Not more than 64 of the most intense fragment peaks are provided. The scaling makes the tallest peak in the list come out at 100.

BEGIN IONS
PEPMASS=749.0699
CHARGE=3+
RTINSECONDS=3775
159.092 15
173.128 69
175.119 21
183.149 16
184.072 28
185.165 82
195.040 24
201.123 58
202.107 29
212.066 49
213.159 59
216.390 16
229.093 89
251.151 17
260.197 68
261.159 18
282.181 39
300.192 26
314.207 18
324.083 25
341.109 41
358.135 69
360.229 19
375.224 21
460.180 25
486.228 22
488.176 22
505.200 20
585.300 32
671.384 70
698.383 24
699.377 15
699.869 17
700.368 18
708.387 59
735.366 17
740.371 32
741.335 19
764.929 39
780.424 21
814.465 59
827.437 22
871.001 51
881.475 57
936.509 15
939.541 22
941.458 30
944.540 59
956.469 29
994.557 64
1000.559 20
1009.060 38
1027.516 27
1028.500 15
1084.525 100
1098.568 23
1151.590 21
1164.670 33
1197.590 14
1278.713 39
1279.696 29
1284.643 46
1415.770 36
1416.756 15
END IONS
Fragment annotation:
260.197  y2
375.224  y3
780.424  y6
881.475  y7
994.557  y8
1164.670  y10
1278.713  y11
1415.770  y12
708.387  y12^2
764.929  y13^2
814.465  y14^2
871.001  y15^2
944.540  y16^2
1009.060  y17^2
229.093  b2
358.135  b3
505.200  b4
699.377  y12-H2O^2
699.869  y12-NH3^2
212.066  b2-NH3
341.109  b3-NH3
488.176  b4-NH3
185.165  internal-IV-CO
213.159  internal-IV
251.151  internal-IH
261.159  internal-FI
360.229  internal-FIV
700.368  y12-NH3^2 isotope
Best match: NNEFIVIHNGIITNYKDLK (prob. 99%)
Mods: none | Calculated mass: 2244.1903 Da | Cleavages seen: 13 of 18 | Protein match: Glutamine--fructose-6-phosphate aminotransferase [isomerizing] 1 (Gfpt1, P47856) | Position in protein: 115-133 | Observed mass: 2244.188 Da

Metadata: Sample source (organism): Mus musculus. Recorded for this sample: strain: C57BL/6; material: jejunum enterocytes. Digestion: trypsin. Fragmentation: HCD.